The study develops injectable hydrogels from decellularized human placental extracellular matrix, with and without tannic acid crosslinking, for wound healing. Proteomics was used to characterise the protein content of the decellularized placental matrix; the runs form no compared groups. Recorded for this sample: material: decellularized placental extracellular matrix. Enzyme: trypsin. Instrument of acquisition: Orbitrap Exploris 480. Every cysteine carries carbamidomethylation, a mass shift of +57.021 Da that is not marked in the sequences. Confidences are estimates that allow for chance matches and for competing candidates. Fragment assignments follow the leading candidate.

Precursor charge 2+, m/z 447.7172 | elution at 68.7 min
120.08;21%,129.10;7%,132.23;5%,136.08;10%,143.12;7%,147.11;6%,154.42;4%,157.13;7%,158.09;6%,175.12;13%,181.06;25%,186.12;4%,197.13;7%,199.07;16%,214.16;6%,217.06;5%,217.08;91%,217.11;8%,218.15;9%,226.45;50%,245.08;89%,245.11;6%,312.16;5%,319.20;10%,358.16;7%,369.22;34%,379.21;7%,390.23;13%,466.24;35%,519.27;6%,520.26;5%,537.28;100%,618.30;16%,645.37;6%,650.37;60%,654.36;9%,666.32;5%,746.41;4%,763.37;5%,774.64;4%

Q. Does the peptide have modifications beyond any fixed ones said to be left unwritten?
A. None to report.

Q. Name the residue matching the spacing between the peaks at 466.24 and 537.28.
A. Observed 71.04, residue mass 71.04, matched to alanine (A).

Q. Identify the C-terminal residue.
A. Arginine, written R.

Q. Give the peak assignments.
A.
| m/z | ion |
|---|---|
| 175.12 | y1 |
| 379.21 | y3 |
| 466.24 | y4 |
| 537.28 | y5 |
| 650.37 | y6 |
| 245.08 | b2 |
| 358.16 | b3 |
| 158.09 | y1-NH3 |
| 519.27 | y5-H2O |
| 520.26 | y5-NH3 |
| 217.08 | a2 |
| 120.08 | imm F |

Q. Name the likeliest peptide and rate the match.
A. DEIASGFR - very likely, 90%

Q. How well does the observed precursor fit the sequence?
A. -5.0 ppm, based on a calculated m/z of 447.7194.

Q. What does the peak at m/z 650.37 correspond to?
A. That peak, m/z 650.37, is y6: the last 6 residues (IASGFR), charge 1+.

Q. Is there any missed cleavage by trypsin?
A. Zero.

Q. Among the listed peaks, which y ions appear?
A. y1, y3, y4, y5 and y6.